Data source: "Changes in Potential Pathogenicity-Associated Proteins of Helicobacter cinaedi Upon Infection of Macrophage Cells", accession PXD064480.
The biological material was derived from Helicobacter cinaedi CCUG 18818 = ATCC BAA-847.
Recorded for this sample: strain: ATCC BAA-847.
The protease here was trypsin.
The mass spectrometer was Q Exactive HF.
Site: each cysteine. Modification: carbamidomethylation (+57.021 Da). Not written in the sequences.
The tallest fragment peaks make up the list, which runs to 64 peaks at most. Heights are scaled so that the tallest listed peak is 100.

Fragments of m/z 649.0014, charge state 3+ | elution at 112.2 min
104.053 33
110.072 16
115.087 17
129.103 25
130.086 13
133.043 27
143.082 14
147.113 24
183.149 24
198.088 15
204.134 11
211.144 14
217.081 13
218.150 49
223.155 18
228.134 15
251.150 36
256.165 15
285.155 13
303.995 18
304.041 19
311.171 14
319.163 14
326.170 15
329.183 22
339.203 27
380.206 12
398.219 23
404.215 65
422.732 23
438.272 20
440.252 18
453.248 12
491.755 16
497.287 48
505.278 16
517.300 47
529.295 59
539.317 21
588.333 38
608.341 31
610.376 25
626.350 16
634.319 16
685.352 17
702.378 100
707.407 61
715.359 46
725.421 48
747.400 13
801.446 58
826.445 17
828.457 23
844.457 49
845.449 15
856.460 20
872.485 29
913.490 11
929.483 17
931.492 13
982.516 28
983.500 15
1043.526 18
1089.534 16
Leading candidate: TPLQVSVMGCAVNALGEAK (prob. 99%)
Monoisotopic mass: 1943.9809 Da
Error: +0.8 ppm
Matched intensity: 55%
Bond coverage: 14 of 18
Protein match: 4-hydroxy-3-methylbut-2-en-1-yl diphosphate synthase (flavodoxin) (ispG, A0AAI8QHU8)
Residues: 288-306
Protein's organism: Helicobacter cinaedi
Neutral mass: 1943.982 Da
Order not fixed by the main ion series: T1-Q4, G16-E17
Fragment ions:
mz,ion
147.113,y1
218.150,y2
404.215,y4
517.300,y5
588.333,y6
702.378,y7
801.446,y8
872.485,y9
1089.534,y11
440.252,b4
539.317,b5
626.350,b6
725.421,b7
856.460,b8
913.490,b9
129.103,y1-18
130.086,y1-17
329.183,y3-18
685.352,y7-17
608.341,b6-18
707.407,b7-18
183.149,int(PL-28)
211.144,int(PL)
228.134,int(QV)
285.155,int(AVN)
339.203,int(PLQ)
438.272,int(PLQV)
104.053,imm. M
133.043,imm. C(cam)